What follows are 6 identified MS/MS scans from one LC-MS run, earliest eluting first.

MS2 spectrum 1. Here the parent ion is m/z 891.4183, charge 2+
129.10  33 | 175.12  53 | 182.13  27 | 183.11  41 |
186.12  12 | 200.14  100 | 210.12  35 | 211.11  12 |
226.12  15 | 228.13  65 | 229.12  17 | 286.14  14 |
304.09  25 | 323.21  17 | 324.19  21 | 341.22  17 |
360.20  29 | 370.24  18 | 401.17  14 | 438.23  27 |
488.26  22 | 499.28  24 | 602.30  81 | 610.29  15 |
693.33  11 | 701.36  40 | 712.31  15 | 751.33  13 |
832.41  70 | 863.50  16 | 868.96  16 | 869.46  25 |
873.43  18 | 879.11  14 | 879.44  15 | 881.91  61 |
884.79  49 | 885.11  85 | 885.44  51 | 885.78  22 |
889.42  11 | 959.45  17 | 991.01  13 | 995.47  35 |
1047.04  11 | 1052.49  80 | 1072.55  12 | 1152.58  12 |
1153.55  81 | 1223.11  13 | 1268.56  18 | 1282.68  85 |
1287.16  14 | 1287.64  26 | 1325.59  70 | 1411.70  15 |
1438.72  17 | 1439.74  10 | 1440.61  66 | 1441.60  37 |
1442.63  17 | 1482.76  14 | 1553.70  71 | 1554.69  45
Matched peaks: 175.12: y1 | 360.20: y3 | 488.26: y4 | 602.30: y5 | 701.36: y6 | 832.41: y7 | 995.47: y8 | 1052.49: y9 | 1153.55: y10 | 1268.56: y11 | 1325.59: y12 | 1440.61: y13 | 1553.70: y14 | 228.13: b2 | 341.22: b3 | 210.12: b2-H2O | 211.11: b2-NH3 | 323.21: b3-H2O | 324.19: b3-NH3 | 438.23: b4-H2O | 610.29: b6-H2O | 712.31: b7-NH3 | 200.14: a2 | 881.91: p-H2O²⁺ | 229.12: internal-LD | 286.14: internal-LDG | 401.17: internal-LDGD
Assignment: QVLDGDTGYMVNQGQR isolated at M+1
Chance of being right: 0.99
Mods: none | Explained intensity: 56%

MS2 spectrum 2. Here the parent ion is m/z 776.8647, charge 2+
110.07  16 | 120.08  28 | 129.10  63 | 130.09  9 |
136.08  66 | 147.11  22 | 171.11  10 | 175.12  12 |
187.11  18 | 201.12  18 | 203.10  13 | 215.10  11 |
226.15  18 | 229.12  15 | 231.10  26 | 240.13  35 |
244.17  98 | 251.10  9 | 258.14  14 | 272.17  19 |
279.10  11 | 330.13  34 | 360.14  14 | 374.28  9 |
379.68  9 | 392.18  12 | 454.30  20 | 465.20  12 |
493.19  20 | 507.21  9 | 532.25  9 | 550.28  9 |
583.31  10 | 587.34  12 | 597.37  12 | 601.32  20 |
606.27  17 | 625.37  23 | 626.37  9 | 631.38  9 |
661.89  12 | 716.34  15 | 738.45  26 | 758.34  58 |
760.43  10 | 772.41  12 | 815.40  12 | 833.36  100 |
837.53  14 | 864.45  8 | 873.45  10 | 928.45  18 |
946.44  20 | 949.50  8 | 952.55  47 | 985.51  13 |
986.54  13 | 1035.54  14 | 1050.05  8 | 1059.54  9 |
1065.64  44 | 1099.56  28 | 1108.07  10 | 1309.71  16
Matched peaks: 147.11: y1 | 833.36: y8 | 946.44: y9 | 1059.54: y10 | 215.10: b2 | 330.13: b3 | 493.19: b4 | 606.27: b5 | 129.10: y1-H2O | 130.09: y1-NH3 | 360.14: y7-NH3²⁺ | 928.45: y9-H2O | 187.11: a2 | 465.20: a4 | 392.18: internal-DYL | 136.08: immonium Y
Assignment: DVDYLIPSNDDASK isolated at M+1
Chance of being right: 0.90
Mods: none | Explained intensity: 33%

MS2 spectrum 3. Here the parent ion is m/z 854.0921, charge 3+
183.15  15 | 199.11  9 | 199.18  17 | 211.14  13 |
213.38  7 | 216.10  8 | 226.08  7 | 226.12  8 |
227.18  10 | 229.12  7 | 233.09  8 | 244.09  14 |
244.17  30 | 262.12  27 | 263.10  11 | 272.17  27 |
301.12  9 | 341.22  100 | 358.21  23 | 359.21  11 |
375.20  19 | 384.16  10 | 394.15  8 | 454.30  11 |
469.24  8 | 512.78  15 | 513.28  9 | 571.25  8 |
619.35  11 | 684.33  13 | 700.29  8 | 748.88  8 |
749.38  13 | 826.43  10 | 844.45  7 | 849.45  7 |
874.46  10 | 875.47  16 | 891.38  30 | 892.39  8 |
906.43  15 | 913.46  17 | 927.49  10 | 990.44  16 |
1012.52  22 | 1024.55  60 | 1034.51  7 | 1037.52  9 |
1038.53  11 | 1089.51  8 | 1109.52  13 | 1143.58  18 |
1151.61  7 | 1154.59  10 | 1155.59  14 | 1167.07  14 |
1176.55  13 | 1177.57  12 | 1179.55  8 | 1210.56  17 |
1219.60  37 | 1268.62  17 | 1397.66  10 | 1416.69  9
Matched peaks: 244.17: y2 | 454.30: y4 | 927.49: y8 | 1024.55: y9 | 512.78: y9²⁺ | 1268.62: y11 | 227.18: b2 | 341.22: b3 | 913.46: b8 | 1012.52: b9 | 1143.58: b10 | 1109.52: b19²⁺ | 1397.66: y12-H2O | 199.18: a2 | 394.15: internal-MFD | 571.25: internal-PTGWE | 684.33: internal-PTGWEL
Assignment: LINEKGEEVMFDEPTGWELPPK isolated at M+2
Chance of being right: 0.99
Mods: none | Explained intensity: 39%

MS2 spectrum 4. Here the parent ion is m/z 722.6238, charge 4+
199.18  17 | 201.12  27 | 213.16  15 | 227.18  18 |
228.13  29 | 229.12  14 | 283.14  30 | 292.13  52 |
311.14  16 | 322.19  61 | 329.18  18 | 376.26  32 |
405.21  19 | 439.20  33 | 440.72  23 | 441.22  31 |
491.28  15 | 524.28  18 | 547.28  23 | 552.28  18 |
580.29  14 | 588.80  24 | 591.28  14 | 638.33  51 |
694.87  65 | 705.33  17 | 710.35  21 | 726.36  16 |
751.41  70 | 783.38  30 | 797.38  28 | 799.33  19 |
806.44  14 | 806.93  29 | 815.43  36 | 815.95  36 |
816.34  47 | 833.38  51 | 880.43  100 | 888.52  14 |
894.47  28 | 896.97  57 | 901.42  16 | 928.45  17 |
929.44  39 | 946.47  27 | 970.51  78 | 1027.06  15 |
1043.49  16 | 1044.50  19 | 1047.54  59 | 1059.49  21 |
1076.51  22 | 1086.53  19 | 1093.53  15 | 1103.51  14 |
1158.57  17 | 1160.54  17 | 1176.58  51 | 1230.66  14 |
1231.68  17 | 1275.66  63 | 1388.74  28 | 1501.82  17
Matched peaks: 376.26: y3 | 491.28: y4 | 1047.54: y9 | 524.28: y9²⁺ | 1176.58: y10 | 588.80: y10²⁺ | 1275.66: y11 | 638.33: y11²⁺ | 1388.74: y12 | 694.87: y12²⁺ | 1501.82: y13 | 751.41: y13²⁺ | 896.97: y15²⁺ | 970.51: y16²⁺ | 1027.06: y17²⁺ | 228.13: b2 | 329.18: b3 | 591.28: b5 | 705.33: b6 | 833.38: b7 | 946.47: b8 | 1093.53: b9 | 1158.57: y10-H2O | 580.29: y10-NH3²⁺ | 806.44: y14-H2O²⁺ | 806.93: y14-NH3²⁺ | 928.45: b8-H2O | 929.44: b8-NH3 | 1076.51: b9-NH3 | 199.18: internal-LI-CO | 201.12: internal-VE-CO | 213.16: internal-IV | 227.18: internal-LI | 229.12: internal-VE | 292.13: internal-YQ | 405.21: internal-YQL | 439.20: internal-FYQ | 552.28: internal-QIFY
Assignment: LNTFDNQIFYQLIVEGEQNKDTKK isolated at M+2
Chance of being right: 0.99
Mods: none | Explained intensity: 62%

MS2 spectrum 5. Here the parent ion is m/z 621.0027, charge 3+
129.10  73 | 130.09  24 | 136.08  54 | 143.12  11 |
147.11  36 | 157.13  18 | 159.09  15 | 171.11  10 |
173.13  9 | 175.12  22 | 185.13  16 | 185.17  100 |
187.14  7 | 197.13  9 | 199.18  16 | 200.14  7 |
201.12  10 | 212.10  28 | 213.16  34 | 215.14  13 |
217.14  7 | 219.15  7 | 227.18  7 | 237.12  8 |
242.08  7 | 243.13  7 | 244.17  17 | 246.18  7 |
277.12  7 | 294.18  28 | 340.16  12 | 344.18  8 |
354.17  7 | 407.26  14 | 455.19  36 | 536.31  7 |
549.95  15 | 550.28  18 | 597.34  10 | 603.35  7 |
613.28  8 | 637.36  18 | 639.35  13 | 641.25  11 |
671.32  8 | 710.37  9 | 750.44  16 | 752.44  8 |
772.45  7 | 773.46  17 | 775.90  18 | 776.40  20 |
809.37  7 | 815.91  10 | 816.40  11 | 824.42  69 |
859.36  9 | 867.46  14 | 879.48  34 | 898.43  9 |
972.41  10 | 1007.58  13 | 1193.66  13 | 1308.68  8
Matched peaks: 147.11: y1 | 294.18: y2 | 407.26: y3 | 536.31: y4 | 637.36: y5 | 750.44: y6 | 879.48: y7 | 1007.58: y8 | 1193.66: y9 | 597.34: y9²⁺ | 1308.68: y10 | 775.90: y12²⁺ | 824.42: y13²⁺ | 549.95: y13³⁺ | 213.16: b2 | 129.10: y1-H2O | 130.09: y1-NH3 | 710.37: y11-NH3²⁺ | 815.91: y13-NH3²⁺ | 185.17: a2 | 187.14: internal-IT-CO | 197.13: internal-VP | 212.10: internal-PN | 215.14: internal-IT | 243.13: internal-EI | 340.16: internal-PNQ | 344.18: internal-EIT | 455.19: internal-PNQD | 159.09: immonium W | 550.28: y13³⁺ M+1 | 776.40: y12²⁺ M+1
Assignment: LVPNQDWKEITELFK isolated at M+1
Chance of being right: 0.99
Mods: none | Explained intensity: 65%

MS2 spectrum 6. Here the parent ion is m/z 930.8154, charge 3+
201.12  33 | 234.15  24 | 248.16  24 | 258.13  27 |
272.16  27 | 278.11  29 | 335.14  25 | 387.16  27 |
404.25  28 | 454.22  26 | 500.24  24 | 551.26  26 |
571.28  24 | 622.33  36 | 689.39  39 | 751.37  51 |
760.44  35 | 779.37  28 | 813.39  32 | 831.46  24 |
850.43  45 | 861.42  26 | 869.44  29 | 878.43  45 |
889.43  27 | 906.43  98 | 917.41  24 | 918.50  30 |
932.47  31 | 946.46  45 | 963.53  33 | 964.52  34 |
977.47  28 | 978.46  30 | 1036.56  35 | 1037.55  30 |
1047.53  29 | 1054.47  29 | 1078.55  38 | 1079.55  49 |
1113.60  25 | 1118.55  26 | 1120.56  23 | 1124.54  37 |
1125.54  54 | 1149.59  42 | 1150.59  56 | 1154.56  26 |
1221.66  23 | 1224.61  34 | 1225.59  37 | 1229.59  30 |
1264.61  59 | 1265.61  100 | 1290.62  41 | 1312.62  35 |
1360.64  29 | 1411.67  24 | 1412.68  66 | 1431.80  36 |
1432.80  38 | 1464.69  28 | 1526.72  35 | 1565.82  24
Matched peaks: 248.16: y2 | 689.39: y7 | 831.46: y9 | 918.50: y10 | 1047.53: y11 | 1290.62: y14 | 1464.69: y16 | 1113.60: b10 | 1079.55: b22²⁺ | 1360.64: y15-NH3
Assignment: GWEIKDGILTVLSSGGEESAAGGDIVTK isolated at M+1
Chance of being right: 0.90
Mods: none | Explained intensity: 14%

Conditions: organism=Maribacter sp. MAR_2009_72. Cells pelleted, bead-beating lysis, short SDS-PAGE run, in-gel trypsin digestion, C18 desalting; EASY-nLC 1200 with self-packed C18 column, 85 min gradient, Q Exactive HF data-dependent top 15 acquisition, label-free quantification. Recorded for this sample: strain: MAR_2009_72 (DSM 29384); material: cells; medium: HaHa_100V with 0.3 g/L casamino acids; treatment: galactose; dose: 2 g/L; time: harvest at OD600 0.25. The proteins were cleaved with trypsin. Acquired on Q Exactive HF with HCD.